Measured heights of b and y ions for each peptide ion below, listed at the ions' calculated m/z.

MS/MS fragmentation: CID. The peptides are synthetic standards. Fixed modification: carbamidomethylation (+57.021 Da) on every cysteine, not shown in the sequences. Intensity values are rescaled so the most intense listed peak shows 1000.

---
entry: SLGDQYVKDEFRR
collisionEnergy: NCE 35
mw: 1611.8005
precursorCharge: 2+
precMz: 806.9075
data:
  258.145: 4  # b3
  331.220: 27  # y2
  373.172: 35  # b4
  446.232: 20  # b8^2+
  475.264: 79  # y7^2+
  478.288: 144  # y3
  501.230: 51  # b5
  556.796: 150  # y8^2+
  568.267: 23  # b10^2+
  607.331: 743  # y4
  620.825: 1000  # y9^2+
  664.294: 86  # b6
  678.339: 164  # y10^2+
  706.849: 195  # y11^2+
  722.358: 156  # y5
  763.362: 396  # b7
  763.392: 396  # y12^2+
  850.453: 69  # y6
  891.457: 81  # b8
  949.521: 44  # y7
  1006.484: 657  # b9
  1112.585: 9  # y8
  1135.527: 125  # b10
  1240.643: 28  # y9
  1355.670: 16  # y10
  1412.692: 18  # y11
  1438.696: 281  # b12

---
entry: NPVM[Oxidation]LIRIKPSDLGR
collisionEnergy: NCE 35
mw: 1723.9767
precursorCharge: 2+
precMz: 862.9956
data:
  311.171: 26  # b3
  345.224: 1000  # y3
  386.719: 4  # y7^2+
  420.742: 8  # b7^2+
  443.261: 8  # y8^2+
  458.207: 19  # b4
  460.251: 41  # y4
  477.284: 8  # b8^2+
  521.312: 5  # y9^2+
  541.331: 14  # b9^2+
  547.283: 23  # y5
  571.291: 37  # b5
  577.854: 17  # y10^2+
  633.374: 31  # b11^2+
  634.396: 87  # y11^2+
  644.336: 374  # y6
  684.375: 42  # b6
  690.887: 20  # b12^2+
  747.429: 43  # b13^2+
  757.448: 76  # y13^2+
  772.431: 124  # y7
  805.974: 29  # y14^2+
  840.476: 217  # b7
  885.515: 102  # y8
  953.560: 38  # b8
  1041.616: 8  # y9
  1081.655: 124  # b9
  1154.700: 8  # y10
  1178.708: 8  # b10
  1265.740: 7  # b11
  1267.784: 2  # y11
  1380.767: 692  # b12
  1414.820: 5  # y12
  1493.851: 12  # b13
  1513.888: 3  # y13
  1550.872: 78  # b14
  1610.941: 2  # y14

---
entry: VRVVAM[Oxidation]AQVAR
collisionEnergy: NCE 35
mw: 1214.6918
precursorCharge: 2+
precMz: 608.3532
data:
  175.119: 174  # y1
  246.156: 100  # y2
  256.177: 194  # b2
  263.179: 63  # b5^2+
  345.224: 112  # y3
  346.181: 34  # y6^2+
  355.245: 128  # b3
  372.215: 112  # b7^2+
  431.234: 119  # y8^2+
  436.245: 196  # b8^2+
  454.314: 184  # b4
  473.283: 174  # y4
  485.779: 539  # b9^2+
  521.297: 258  # b10^2+
  525.351: 293  # b5
  544.320: 985  # y5
  672.386: 199  # b6
  691.356: 139  # y6
  743.423: 75  # b7
  762.393: 315  # y7
  861.461: 354  # y8
  871.482: 251  # b8
  960.530: 619  # y9
  970.550: 288  # b9
  1041.587: 1000  # b10
  1116.631: 14  # y10

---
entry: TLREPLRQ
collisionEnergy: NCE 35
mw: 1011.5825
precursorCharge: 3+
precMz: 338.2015
data:
  147.076: 37  # y1
  152.092: 1  # y2^2+
  186.124: 9  # b3^2+
  215.139: 126  # b2
  250.645: 129  # b4^2+
  257.161: 158  # y4^2+
  299.171: 81  # b5^2+
  303.178: 150  # y2
  355.713: 45  # b6^2+
  371.240: 9  # b3
  399.733: 1000  # y6^2+
  416.262: 78  # y3
  433.764: 178  # b7^2+
  456.275: 358  # y7^2+
  500.283: 67  # b4
  513.314: 112  # y4
  597.336: 9  # b5
  642.357: 6  # y5
  710.420: 1  # b6

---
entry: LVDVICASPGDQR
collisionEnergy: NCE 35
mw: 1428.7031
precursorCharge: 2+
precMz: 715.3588
data:
  213.160: 15  # b2
  303.178: 126  # y2
  328.187: 150  # b3
  330.159: 1  # y6^2+
  365.678: 1  # y7^2+
  418.204: 17  # y3
  427.255: 172  # b4
  445.693: 9  # y8^2+
  475.226: 29  # y4
  502.235: 25  # y9^2+
  540.339: 189  # b5
  551.769: 10  # y10^2+
  572.279: 1000  # y5
  609.283: 103  # y11^2+
  658.817: 42  # y12^2+
  659.311: 683  # y6
  700.370: 117  # b6
  730.348: 288  # y7
  771.407: 328  # b7
  858.439: 445  # b8
  890.378: 752  # y8
  955.492: 11  # b9
  1003.463: 343  # y9
  1012.513: 18  # b10
  1102.531: 50  # y10
  1127.540: 79  # b11
  1217.558: 87  # y11
  1255.599: 23  # b12
  1316.626: 1  # y12

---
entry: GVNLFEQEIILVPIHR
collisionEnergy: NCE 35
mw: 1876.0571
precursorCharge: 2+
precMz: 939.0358
data:
  271.140: 4  # b3
  312.178: 19  # y2
  384.224: 11  # b4
  425.262: 8  # y3
  522.315: 1000  # y4
  531.293: 13  # b5
  545.343: 1  # y9^2+
  609.372: 4  # y10^2+
  621.383: 311  # y5
  660.335: 20  # b6
  673.893: 3  # y11^2+
  734.467: 291  # y6
  747.427: 14  # y12^2+
  788.394: 19  # b7
  803.969: 13  # y13^2+
  847.551: 261  # y7
  851.980: 3  # b15^2+
  860.991: 18  # y14^2+
  910.525: 9  # y15^2+
  917.436: 65  # b8
  960.635: 129  # y8
  1030.520: 128  # b9
  1089.678: 95  # y9
  1143.604: 167  # b10
  1217.736: 94  # y10
  1256.688: 235  # b11
  1346.779: 92  # y11
  1355.757: 313  # b12
  1452.810: 3  # b13
  1493.848: 46  # y12
  1565.894: 4  # b14
  1606.932: 3  # y13
  1702.953: 22  # b15
  1720.974: 1  # y14

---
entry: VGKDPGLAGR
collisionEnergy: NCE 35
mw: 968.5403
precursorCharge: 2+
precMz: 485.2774
data:
  157.097: 5  # b2
  175.119: 10  # y1
  232.140: 13  # y2
  237.145: 1  # y5^2+
  249.140: 1  # b5^2+
  277.650: 1  # b6^2+
  285.192: 78  # b3
  303.178: 31  # y3
  334.192: 3  # b7^2+
  343.185: 3  # y7^2+
  400.219: 531  # b4
  407.233: 180  # y8^2+
  416.262: 10  # y4
  435.743: 220  # y9^2+
  473.283: 36  # y5
  497.272: 4  # b5
  554.293: 4  # b6
  570.336: 1000  # y6
  667.377: 22  # b7
  685.363: 223  # y7
  738.414: 10  # b8
  795.436: 8  # b9
  813.458: 9  # y8
  870.479: 10  # y9

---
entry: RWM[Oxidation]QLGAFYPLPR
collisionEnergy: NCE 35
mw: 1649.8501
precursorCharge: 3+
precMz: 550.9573
data:
  172.097: 1  # b2^2+
  175.119: 10  # y1
  193.132: 1  # y3^2+
  241.658: 74  # y4^2+
  245.615: 2  # b3^2+
  272.172: 43  # y2
  309.644: 9  # b4^2+
  323.190: 91  # y5^2+
  343.188: 4  # b2
  366.187: 28  # b5^2+
  385.256: 25  # y3
  394.697: 47  # b6^2+
  396.724: 72  # y6^2+
  430.216: 125  # b7^2+
  432.242: 17  # y7^2+
  460.753: 36  # y8^2+
  482.309: 774  # y4
  490.223: 55  # b3
  503.750: 199  # b8^2+
  517.295: 13  # y9^2+
  581.324: 12  # y10^2+
  585.282: 1000  # b9^2+
  618.282: 27  # b4
  633.808: 22  # b10^2+
  645.372: 199  # y5
  654.842: 3  # y11^2+
  690.350: 48  # b11^2+
  731.366: 15  # b5
  738.876: 12  # b12^2+
  747.882: 2  # y12^2+
  788.387: 24  # b6
  792.440: 72  # y6
  859.424: 105  # b7
  863.477: 14  # y7
  920.499: 30  # y8
  1006.493: 86  # b8
  1033.583: 1  # y9
  1169.556: 27  # b9

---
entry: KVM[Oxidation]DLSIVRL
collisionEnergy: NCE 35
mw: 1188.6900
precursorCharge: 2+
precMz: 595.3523
data:
  228.171: 49  # b2
  288.203: 52  # y2
  294.197: 13  # y5^2+
  302.162: 1  # b5^2+
  375.206: 39  # b3
  387.271: 73  # y3
  402.220: 10  # b7^2+
  451.754: 8  # b8^2+
  490.233: 243  # b4
  500.355: 100  # y4
  529.805: 1000  # b9^2+
  531.305: 57  # y9^2+
  587.388: 739  # y5
  603.317: 19  # b5
  690.349: 16  # b6
  700.472: 453  # y6
  803.433: 41  # b7
  815.499: 244  # y7
  902.502: 38  # b8
  962.534: 315  # y8
  1058.603: 22  # b9
  1061.602: 196  # y9

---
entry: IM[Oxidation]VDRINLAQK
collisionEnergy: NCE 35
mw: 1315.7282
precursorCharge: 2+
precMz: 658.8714
data:
  261.127: 162  # b2
  275.171: 195  # y2
  287.171: 12  # y5^2+
  316.165: 24  # b5^2+
  346.208: 329  # y3
  360.195: 101  # b3
  421.764: 119  # y7^2+
  429.729: 281  # b7^2+
  459.293: 186  # y4
  475.222: 232  # b4
  479.277: 48  # y8^2+
  486.271: 178  # b8^2+
  521.789: 193  # b9^2+
  528.812: 230  # y9^2+
  573.336: 240  # y5
  602.329: 401  # y10^2+
  631.323: 312  # b5
  686.420: 109  # y6
  744.407: 149  # b6
  842.521: 601  # y7
  858.450: 372  # b7
  957.548: 139  # y8
  971.534: 555  # b8
  1042.571: 1000  # b9
  1056.616: 239  # y9
  1170.630: 646  # b10

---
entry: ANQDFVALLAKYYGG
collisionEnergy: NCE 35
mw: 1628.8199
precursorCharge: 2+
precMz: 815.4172
data:
  296.124: 102  # y3
  314.146: 16  # b3
  386.205: 3  # y7^2+
  429.173: 45  # b4
  459.187: 108  # y4
  478.266: 2  # y9^2+
  527.800: 9  # y10^2+
  576.241: 73  # b5
  586.327: 40  # b11^2+
  587.282: 646  # y5
  601.334: 7  # y11^2+
  658.320: 1000  # y6
  667.859: 258  # b12^2+
  675.310: 225  # b6
  722.877: 66  # y13^2+
  746.347: 157  # b7
  749.390: 715  # b13^2+
  771.404: 730  # y7
  777.901: 212  # b14^2+
  779.899: 14  # y14^2+
  859.431: 286  # b8
  884.488: 410  # y8
  955.525: 844  # y9
  972.515: 493  # b9
  1043.552: 488  # b10
  1054.593: 205  # y10
  1171.647: 184  # b11
  1201.662: 89  # y11
  1316.688: 94  # y12
  1334.710: 538  # b12
  1444.747: 10  # y13
  1497.774: 21  # b13

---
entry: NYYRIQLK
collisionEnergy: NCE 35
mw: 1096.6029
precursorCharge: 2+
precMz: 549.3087
data:
  251.173: 42  # y4^2+
  260.197: 242  # y2
  278.114: 143  # b2
  299.143: 5  # b4^2+
  329.224: 3  # y5^2+
  355.685: 38  # b5^2+
  388.255: 108  # y3
  410.756: 234  # y6^2+
  419.714: 110  # b6^2+
  441.177: 84  # b3
  476.256: 107  # b7^2+
  492.287: 476  # y7^2+
  501.340: 137  # y4
  597.278: 164  # b4
  657.441: 223  # y5
  710.362: 238  # b5
  820.504: 992  # y6
  838.421: 852  # b6
  951.505: 1000  # b7
  983.567: 38  # y7

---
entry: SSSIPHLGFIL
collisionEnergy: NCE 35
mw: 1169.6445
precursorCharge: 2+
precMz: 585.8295
data:
  175.071: 6  # b2
  245.186: 52  # y2
  262.103: 37  # b3
  305.153: 1  # b6^2+
  350.213: 1  # y6^2+
  361.695: 1  # b7^2+
  375.187: 122  # b4
  390.206: 2  # b8^2+
  392.254: 10  # y3
  398.739: 28  # y7^2+
  449.276: 17  # y4
  455.281: 38  # y8^2+
  463.740: 23  # b9^2+
  472.240: 17  # b5
  498.797: 66  # y9^2+
  520.282: 456  # b10^2+
  542.313: 34  # y10^2+
  562.360: 53  # y5
  609.299: 25  # b6
  699.419: 22  # y6
  722.383: 37  # b7
  779.405: 26  # b8
  796.472: 1000  # y7
  909.556: 139  # y8
  926.473: 193  # b9
  996.588: 122  # y9
  1039.557: 148  # b10
  1083.620: 2  # y10